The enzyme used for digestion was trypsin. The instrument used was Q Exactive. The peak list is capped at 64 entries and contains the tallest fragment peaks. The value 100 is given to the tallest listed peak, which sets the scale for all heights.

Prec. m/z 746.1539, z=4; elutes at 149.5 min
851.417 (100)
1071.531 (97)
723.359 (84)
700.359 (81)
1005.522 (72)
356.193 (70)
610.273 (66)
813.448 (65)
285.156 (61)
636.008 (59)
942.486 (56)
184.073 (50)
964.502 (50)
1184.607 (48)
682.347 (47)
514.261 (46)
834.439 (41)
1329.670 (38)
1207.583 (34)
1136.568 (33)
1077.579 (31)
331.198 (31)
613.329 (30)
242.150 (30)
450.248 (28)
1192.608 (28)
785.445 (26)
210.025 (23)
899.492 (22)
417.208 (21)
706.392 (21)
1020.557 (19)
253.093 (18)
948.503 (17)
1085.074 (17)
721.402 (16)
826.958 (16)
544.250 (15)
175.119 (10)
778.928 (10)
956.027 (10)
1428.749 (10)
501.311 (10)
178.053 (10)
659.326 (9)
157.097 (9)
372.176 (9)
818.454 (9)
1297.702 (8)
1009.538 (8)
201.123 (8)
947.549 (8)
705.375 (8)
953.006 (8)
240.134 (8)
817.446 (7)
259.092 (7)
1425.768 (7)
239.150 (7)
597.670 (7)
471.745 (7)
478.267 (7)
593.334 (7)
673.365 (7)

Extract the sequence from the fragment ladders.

The 4+ precursor ion, m/z 746.1539, has neutral mass 2980.586 Da.

y ladder (C-terminus first), start = water + proton (19.018):
y1 175.119: +156.101 = R
y3 450.248: +275.129 = a gap that fits F + Q, or K + M(+15.99) (order open)
y4 610.273: +160.025 = C(+57.02)
y5 723.359: +113.086 = L/I
y6 851.417: +128.058 = Q
y7 964.502: +113.085 = L/I
y8 1077.579: +113.077 = L/I
y9 1192.608: +115.029 = D
y10 1329.670: +137.062 = H
y11 1428.749: +99.079 = V
From the end of the y ladder to the whole peptide (MH+): 1552.84 = residues left unassigned

b ladder, starting at 1.007 for a proton, read from the N-terminus:
b 514.261: +513.254 = residues left unassigned
b 613.329: +99.068 = V
b 700.359: +87.030 = S
b 813.448: +113.089 = L/I
b 942.486: +129.038 = E
b 1071.531: +129.045 = E
b 1184.607: +113.076 = L/I
b 1297.702: +113.095 = L/I
b 1425.768: +128.066 = Q

Joining the ladders at b 1425.768 and y 1428.749: 128.08 = K

Reading, N- to C-terminus: {513.254}VSLEELLQKVHDLLQLC[+57.0215]{275.129}R (unresolved stretches are given as masses). Each L may be isoleucine.

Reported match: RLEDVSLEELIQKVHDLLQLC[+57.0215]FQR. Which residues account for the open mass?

513.254: RLED, 513.255 by calculation
275.129: FQ, 275.127 by calculation
Calculated mass 2980.580 Da; observed 2980.586 Da.

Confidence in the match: 0.99
Marked peaks: 175.119 is y1, 201.123 is internal SL, 242.150 is internal IQ, 253.093 is internal HD, 259.092 is internal EE, 372.176 is internal LEE, 450.248 is y3, 471.745 is b8(2+), 514.261 is b4, 610.273 is y4, 613.329 is b5, 673.365 is b17(3+), 682.347 is b6-H2O, 700.359 is b6, 723.359 is y5, 778.928 is y12(2+), 785.445 is a7, 813.448 is b7, 818.454 is b14-NH3(2+), 826.958 is b14(2+), 834.439 is y13-NH3(2+), 851.417 is y6, 899.492 is y14(2+), 942.486 is b8, 953.006 is b16(2+), 956.027 is y15(2+), 964.502 is y7, 1009.538 is b17(2+), 1020.557 is y16(2+), 1071.531 is b9, 1077.579 is y8, 1085.074 is y17(2+), 1184.607 is b10, 1192.608 is y9, 1297.702 is b11, 1329.670 is y10, 1425.768 is b12, 1428.749 is y11